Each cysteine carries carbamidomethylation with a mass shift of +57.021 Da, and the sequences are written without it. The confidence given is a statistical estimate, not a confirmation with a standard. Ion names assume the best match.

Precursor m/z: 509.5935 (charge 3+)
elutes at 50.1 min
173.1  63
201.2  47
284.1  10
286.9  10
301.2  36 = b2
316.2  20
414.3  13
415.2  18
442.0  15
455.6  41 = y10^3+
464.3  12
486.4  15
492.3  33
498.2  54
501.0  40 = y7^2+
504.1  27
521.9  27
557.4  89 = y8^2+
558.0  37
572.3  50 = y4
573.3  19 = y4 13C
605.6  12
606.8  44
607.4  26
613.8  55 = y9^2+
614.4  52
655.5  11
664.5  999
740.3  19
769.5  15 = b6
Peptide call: YHLIQNWPHYR, 99%
Modifications: none
Theoretical neutral mass: 1525.7579 Da
Cleavages seen: 6 of 10
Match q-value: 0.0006
Protein: Peptidoglycan recognition protein 1 (PGLYRP1, O75594)
Protein positions: 184-194
Specificity: one end was not made by the enzyme
Residues whose order the peaks leave open: Q5-N6, P8-R11

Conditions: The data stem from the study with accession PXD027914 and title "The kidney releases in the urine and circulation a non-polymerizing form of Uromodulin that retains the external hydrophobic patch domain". organism=Homo sapiens. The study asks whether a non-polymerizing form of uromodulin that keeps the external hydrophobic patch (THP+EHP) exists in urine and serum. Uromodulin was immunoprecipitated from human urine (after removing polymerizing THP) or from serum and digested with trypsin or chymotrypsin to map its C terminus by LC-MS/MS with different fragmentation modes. The sample: method: Orbitrap Fusion Lumos, trypsin digest, CID. Proteins were proteolysed with trypsin. Acquired with CID fragmentation. Fragments were measured at unit resolution, so match them within 0.5 m/z.